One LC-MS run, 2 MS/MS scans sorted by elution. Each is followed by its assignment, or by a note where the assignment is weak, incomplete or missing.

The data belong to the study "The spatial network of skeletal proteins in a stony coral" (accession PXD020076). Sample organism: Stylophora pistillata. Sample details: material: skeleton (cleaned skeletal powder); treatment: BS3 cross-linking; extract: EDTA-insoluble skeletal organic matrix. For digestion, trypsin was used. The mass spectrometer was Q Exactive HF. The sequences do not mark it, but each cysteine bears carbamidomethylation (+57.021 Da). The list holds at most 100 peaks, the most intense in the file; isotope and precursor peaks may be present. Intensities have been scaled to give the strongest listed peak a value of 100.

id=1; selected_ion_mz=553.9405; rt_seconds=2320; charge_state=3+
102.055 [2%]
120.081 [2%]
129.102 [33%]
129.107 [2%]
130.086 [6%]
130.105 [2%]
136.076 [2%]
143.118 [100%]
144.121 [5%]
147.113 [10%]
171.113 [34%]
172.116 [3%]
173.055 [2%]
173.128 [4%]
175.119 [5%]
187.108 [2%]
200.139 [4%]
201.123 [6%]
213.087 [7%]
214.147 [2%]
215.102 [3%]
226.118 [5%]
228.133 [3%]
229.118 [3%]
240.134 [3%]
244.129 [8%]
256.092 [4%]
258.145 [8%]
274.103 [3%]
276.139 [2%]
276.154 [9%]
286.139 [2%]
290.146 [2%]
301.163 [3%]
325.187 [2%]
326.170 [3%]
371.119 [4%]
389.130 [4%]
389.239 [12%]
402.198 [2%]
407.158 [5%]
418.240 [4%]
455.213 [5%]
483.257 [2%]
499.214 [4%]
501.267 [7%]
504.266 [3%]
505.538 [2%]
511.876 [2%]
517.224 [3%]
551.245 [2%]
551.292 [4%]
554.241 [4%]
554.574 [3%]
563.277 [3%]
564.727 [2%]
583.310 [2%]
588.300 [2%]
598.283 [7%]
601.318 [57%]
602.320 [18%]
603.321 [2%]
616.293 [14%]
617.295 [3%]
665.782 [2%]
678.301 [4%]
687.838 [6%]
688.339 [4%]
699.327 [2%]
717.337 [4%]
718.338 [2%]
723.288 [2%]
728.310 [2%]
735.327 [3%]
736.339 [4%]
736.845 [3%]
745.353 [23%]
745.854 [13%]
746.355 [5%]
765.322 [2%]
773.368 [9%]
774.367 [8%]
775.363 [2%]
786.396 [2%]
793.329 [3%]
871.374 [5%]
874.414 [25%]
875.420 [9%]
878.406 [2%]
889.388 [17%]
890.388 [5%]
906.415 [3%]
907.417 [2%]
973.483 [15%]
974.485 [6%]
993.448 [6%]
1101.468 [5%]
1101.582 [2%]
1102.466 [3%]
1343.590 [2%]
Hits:
#1 AVN[+0.9840]GTDKVTGDPDLEK [99%]
Monoisotopic mass: 1658.7999 Da | Precursor mass error: -0.1 ppm | Neutral mass: 1658.800 Da
Marked peaks:
147.11: y1
276.15: y2
389.24: y3
504.27: y4
601.32: y5
301.16: y5++
773.37: y7
874.41: y8
973.48: y9
1101.58: y10
551.29: y10++
687.84: y13++
745.35: y14++
171.11: b2
286.14: b3
786.40: b8
129.10: y1-H2O
130.09: y1-NH3
583.31: y5-H2O
143.12: a2
258.15: a3
173.06: int N[+0.9840]G
173.13: int VT-CO
187.11: int VN[+0.9840]-CO
201.12: int VT
213.09: int DP
215.10: int VN[+0.9840]
229.12: int DL
244.13: int DK
256.09: int N[+0.9840]GT-H2O
274.10: int N[+0.9840]GT
326.17: int PDL
389.13: int N[+0.9840]GTD
402.20: int GTDK
455.21: int PDLE
102.06: Imm-E
130.11: y1-H2O isotope
144.12: a2 isotope
172.12: b2 isotope
602.32: y5 isotope
603.32: y5 2nd isotope
688.34: y13++ isotope
745.85: y14++ isotope
746.36: y14++ 2nd isotope
774.37: y7 isotope
775.36: y7 2nd isotope
875.42: y8 isotope
974.49: y9 isotope

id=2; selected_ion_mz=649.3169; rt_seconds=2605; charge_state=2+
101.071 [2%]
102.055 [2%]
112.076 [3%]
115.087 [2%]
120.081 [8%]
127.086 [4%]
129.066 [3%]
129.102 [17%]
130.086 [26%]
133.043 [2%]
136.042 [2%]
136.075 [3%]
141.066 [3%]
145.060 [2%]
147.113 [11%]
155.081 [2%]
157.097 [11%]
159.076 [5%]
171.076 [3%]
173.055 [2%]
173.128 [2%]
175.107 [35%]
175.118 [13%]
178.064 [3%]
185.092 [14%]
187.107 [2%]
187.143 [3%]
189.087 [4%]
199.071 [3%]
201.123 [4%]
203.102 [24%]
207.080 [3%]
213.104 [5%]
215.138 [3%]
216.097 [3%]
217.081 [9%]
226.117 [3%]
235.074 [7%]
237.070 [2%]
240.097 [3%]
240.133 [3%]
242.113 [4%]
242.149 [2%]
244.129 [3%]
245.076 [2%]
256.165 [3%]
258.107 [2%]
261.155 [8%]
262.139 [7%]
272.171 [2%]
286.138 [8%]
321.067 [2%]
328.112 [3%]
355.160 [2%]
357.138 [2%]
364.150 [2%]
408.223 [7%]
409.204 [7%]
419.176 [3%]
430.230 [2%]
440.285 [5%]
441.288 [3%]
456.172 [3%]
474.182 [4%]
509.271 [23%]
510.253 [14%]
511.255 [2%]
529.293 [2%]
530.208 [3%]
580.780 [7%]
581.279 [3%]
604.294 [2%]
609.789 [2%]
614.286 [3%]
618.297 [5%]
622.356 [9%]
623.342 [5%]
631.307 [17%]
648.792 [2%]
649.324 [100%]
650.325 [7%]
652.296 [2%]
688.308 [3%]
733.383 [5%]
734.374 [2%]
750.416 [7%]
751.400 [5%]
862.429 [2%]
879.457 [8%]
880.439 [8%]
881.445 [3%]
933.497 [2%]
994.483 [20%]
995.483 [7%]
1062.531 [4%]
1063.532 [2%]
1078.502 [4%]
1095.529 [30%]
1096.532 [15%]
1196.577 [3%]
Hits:
#1 TTTN[+0.9840]EQITFNK [40%]
#2 TTTNEQITFN[+0.9840]K [35%]
#3 TTTNEQ[+0.9840]ITFNK [20%]
The doubt is over which residue is modified.
Neutral mass: 1296.619 Da
Marked peaks, taking the likeliest candidate:
147.11: y1
261.16: y2
408.22: y3
509.27: y4
622.36: y5
750.42: y6
879.46: y7
994.48: y8
1095.53: y9
1196.58: y10
203.10: b2
419.18: b4
129.10: y1-H2O
130.09: y1-NH3
244.13: y2-NH3
733.38: y6-NH3
862.43: y7-NH3
1078.50: y9-NH3
185.09: b2-H2O
286.14: b3-H2O
530.21: b5-H2O
175.11: a2
187.14: int IT-CO
189.09: int TN[+0.9840]-CO
199.07: int TN[+0.9840]-H2O
215.14: int IT
217.08: int TN[+0.9840]
240.10: int EQ-H2O
242.15: int QI
245.08: int N[+0.9840]E
258.11: int EQ
474.18: int TN[+0.9840]EQ
101.07: Imm-Q
102.06: Imm-E
120.08: Imm-F
995.48: y8 isotope
1096.53: y9 isotope